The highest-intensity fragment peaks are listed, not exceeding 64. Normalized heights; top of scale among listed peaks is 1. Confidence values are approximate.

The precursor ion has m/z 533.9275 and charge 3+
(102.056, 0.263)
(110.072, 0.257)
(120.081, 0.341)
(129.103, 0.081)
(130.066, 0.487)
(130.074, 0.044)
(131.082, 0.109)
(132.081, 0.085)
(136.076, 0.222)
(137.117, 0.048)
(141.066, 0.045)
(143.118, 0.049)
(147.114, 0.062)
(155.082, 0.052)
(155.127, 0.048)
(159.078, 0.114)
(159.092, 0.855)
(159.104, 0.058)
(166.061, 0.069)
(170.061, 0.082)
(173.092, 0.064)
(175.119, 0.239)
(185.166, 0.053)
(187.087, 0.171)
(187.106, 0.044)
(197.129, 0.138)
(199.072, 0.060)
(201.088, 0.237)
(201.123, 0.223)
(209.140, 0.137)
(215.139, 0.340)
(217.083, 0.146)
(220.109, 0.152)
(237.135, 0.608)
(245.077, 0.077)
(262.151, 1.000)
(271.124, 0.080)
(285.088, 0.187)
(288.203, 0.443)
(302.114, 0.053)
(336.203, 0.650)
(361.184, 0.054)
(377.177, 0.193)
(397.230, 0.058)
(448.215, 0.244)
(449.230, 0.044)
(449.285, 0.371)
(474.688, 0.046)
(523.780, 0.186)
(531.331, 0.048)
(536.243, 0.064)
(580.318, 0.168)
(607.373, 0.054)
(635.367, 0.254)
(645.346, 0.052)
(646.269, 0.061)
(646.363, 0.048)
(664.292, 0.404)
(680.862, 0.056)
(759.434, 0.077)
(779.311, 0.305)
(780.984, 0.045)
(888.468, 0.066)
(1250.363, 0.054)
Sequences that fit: {"VHVLWWN(deam)ESADSR": 0.99}
PTMs: deamidation on N7; Precursor error: +8.1 ppm; Share of listed intensity explained: 57%; Residues whose order the peaks leave open: V1-H2, E8-S9
Peak labels:
102.056	imm E
110.072	imm H
131.082	int(SA-28)
141.066	int(SA-18)
159.078	int(SA)
159.092	imm W
175.119	y1
199.072	int(ES-18)
209.140	a2
217.083	int(ES)
237.135	b2
245.077	int(N(deam)E)
262.151	y2
302.114	int(WN(deam))
336.203	b3
377.177	y3
448.215	y4
449.285	b4
474.688	y8-17(2+)
607.373	a5
635.367	b5
664.292	y6
779.311	y7

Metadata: The biological source of the sample is Homo sapiens. Recorded for this sample: material: prostate tissue (FFPE radical prostatectomy); extract: whole cell protein extract, SAX fractionated; method: Super-SILAC spike-in reference, Q Exactive. The protease used was trypsin. Fragmentation by HCD.